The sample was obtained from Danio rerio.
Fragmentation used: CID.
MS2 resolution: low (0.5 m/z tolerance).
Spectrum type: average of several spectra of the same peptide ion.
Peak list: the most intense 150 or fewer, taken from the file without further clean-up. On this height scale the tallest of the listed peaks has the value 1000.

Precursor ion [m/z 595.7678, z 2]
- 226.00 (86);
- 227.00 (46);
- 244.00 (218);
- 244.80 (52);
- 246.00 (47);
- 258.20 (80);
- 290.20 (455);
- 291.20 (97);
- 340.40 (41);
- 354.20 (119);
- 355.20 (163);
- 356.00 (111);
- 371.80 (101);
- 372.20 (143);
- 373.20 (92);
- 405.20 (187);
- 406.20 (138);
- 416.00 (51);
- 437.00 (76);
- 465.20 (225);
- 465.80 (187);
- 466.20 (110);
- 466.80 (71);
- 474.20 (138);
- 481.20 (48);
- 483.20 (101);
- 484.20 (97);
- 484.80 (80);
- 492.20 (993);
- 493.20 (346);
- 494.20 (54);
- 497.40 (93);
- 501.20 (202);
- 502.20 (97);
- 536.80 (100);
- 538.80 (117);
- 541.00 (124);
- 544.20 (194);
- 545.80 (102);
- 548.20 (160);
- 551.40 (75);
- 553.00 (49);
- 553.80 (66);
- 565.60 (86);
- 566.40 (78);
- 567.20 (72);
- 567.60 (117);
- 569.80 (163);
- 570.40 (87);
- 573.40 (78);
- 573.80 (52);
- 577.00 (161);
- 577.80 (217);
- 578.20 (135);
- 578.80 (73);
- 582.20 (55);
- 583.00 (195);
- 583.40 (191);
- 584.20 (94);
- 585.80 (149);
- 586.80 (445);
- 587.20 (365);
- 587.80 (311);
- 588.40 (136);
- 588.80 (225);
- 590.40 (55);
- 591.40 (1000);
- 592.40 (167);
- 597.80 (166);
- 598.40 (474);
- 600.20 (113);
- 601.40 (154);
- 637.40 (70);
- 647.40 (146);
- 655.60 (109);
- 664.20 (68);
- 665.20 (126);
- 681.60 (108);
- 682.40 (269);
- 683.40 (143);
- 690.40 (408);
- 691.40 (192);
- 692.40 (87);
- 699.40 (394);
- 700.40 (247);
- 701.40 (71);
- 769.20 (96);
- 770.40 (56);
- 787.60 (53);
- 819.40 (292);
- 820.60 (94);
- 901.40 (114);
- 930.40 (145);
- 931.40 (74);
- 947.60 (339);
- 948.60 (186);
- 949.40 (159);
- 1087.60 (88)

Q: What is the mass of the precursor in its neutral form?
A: Neutral mass = 2 × (m/z − 1.00728) = 1189.521 Da.

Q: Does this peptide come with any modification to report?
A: None.

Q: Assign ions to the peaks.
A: y2 +DR = 290.20, y3 +D = 405.20, y4 +S = 492.20, y5 +V = 591.40, y6 +V = 690.40, y7 +E = 819.40, y8 +Q = 947.60, y9^2 +E = 538.80, b2 +NE = 244.00, b3 +Q = 372.20, b4 +E = 501.20, b5 +V = 600.20, b6 +V = 699.40, b8 +SD = 901.40, y5-H2O = 573.40, b3-H2O = 354.20, b3-NH3 = 355.20, b4-H2O = 483.20, b5-H2O = 582.20, y4-H2O or y8^2 = 474.20, p-H2O^2 = 586.80, y4 iso1 = 493.20, y5 iso1 = 592.40, y6 iso1 = 691.40, y7 iso1 = 820.60, y8 iso1 = 948.60

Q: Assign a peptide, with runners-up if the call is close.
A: NEQEVVSDDR (0.99)

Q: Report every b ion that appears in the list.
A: b2, b3, b4, b5, b6 and b8.

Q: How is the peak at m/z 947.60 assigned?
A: The peak at m/z 947.60 is the ion y8, which here means the last 8 residues (QEVVSDDR), charge 1+.

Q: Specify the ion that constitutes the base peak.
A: Ion y5 is the peak at m/z 591.40: the last 5 residues (VSDDR), charge 1+.